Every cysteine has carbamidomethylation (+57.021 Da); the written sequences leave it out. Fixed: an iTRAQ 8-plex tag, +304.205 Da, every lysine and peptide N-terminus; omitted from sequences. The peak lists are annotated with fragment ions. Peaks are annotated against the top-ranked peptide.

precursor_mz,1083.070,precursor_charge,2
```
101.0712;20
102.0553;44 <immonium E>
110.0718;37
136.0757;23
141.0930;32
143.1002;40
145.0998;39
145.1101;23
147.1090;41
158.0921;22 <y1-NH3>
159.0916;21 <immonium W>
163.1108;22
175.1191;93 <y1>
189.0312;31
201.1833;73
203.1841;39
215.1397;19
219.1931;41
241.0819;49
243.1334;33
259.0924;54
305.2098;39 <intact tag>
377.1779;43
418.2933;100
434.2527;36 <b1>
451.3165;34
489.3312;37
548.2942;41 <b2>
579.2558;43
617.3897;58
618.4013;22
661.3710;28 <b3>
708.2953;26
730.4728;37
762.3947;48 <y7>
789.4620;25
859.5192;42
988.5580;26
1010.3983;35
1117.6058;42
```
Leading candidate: ENLWLNLTDGSILCGR (confidence 90%)
Modifications: only the fixed ones | Calculated mass: 2164.1253 Da | Explained intensity: 24% | Bond coverage: 5 of 15 | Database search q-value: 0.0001 | Protein's organism: Homo sapiens | Neutral mass: 2164.125 Da | Order taken from the database: W4-D9, G10-G15

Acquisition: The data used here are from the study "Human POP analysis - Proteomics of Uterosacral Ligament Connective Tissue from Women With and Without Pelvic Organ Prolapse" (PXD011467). Sample from Homo sapiens. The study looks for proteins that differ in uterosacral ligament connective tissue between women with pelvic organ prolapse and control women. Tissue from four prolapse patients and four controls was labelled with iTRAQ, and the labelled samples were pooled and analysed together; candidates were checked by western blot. Sample details: material: uterosacral ligament connective tissue. The sample was digested using trypsin. Instrument of acquisition: Q Exactive.